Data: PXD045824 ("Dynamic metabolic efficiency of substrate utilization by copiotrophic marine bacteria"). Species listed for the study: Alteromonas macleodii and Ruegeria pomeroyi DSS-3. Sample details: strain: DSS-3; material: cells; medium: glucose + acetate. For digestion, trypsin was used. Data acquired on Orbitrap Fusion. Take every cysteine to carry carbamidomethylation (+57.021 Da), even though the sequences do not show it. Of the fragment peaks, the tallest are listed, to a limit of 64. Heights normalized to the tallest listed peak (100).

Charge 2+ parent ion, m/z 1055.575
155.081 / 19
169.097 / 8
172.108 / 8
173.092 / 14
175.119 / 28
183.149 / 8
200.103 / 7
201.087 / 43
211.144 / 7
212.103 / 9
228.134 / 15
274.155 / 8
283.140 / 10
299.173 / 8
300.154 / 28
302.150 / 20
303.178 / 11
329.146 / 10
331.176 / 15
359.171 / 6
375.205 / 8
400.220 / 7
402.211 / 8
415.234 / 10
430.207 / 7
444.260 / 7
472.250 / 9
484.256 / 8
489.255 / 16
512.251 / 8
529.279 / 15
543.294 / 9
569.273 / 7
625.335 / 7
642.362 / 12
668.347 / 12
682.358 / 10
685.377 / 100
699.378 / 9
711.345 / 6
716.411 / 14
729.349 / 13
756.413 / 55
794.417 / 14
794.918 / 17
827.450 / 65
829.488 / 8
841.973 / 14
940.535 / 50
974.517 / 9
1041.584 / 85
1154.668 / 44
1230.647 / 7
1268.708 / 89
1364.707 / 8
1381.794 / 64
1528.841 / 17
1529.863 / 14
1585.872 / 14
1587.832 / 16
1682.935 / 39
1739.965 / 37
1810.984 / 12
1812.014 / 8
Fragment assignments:
mz,ion
175.119,y1
303.178,y2
489.255,y3
685.377,y5
756.413,y6
827.450,y7
940.535,y8
1041.584,y9
1154.668,y10
1268.708,y11
1381.794,y12
1585.872,y14
1682.935,y15
841.973,y15^2
1739.965,y16
1810.984,y17
201.087,b2
300.154,b3
729.349,b8
668.347,y5-NH3
711.345,b8-H2O
173.092,a2
155.081,internal GP
169.097,internal AP
212.103,internal GPG
228.134,internal LN
283.140,internal AGPG
302.150,internal PGF
359.171,internal GPGF
415.234,internal PGFL
529.279,internal PGFLN
642.362,internal PGFLNL
Possible identities:
1. AEVAGPGFLNLTLAAPVWQR (very strong, 99%)
Elemental formula: C98H152N26O26
Cleavages seen: 16 of 19
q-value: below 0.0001
Organism: Ruegeria pomeroyi